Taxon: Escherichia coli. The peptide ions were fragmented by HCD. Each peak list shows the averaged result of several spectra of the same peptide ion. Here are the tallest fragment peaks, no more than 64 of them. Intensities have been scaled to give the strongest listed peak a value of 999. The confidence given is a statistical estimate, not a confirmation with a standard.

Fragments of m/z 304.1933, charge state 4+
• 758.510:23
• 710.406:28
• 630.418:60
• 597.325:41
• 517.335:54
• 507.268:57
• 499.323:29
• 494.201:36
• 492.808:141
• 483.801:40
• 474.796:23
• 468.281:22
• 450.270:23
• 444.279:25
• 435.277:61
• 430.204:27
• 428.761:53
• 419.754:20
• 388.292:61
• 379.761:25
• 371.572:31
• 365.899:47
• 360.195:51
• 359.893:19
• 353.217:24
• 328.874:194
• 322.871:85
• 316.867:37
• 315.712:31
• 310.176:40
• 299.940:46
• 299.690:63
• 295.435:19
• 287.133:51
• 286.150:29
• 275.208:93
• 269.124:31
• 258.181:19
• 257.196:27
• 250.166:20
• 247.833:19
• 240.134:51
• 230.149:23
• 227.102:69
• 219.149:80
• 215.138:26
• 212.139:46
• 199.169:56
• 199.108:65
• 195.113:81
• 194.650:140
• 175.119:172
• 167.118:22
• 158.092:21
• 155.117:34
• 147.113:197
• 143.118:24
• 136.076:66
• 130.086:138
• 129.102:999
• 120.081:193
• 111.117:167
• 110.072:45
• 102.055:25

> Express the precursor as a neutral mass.
1212.744 Da, the result of (m/z minus 1.00728) times 4.

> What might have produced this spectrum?
TKPEKLELKK (confidence 0.99)

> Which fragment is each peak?
immonium E at 102.06 | y1-18 at 129.10 | y1-17 at 130.09 | y1 at 147.11 | y3^2 at 194.65 | b2-18 at 212.14 | b2 at 230.15 | y4-18^2 at 250.17 | y2-18 at 257.20 | y2-17 at 258.18 | y2 at 275.21 | precursor-18^4 at 299.69 | precursor-17^4 at 299.94 | b3-17 at 310.18 | y5^2 at 315.71 | y8^3 at 328.87 | y9^3 at 371.57 | y6^2 at 379.76 | y3 at 388.29 | y7-18^2 at 435.28 | y7^2 at 444.28 | int(PEKL) at 468.28 | y8-18^2 at 483.80 | y8^2 at 492.81 | y4-18 at 499.32 | y4 at 517.34 | int(PEKLE) at 597.33 | y5 at 630.42 | int(PEKLEL) at 710.41 | y6 at 758.51

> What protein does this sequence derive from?
Large ribosomal subunit protein bL33 (rpmG, P0A7N9), residues 29 to 38.

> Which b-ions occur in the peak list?
b2.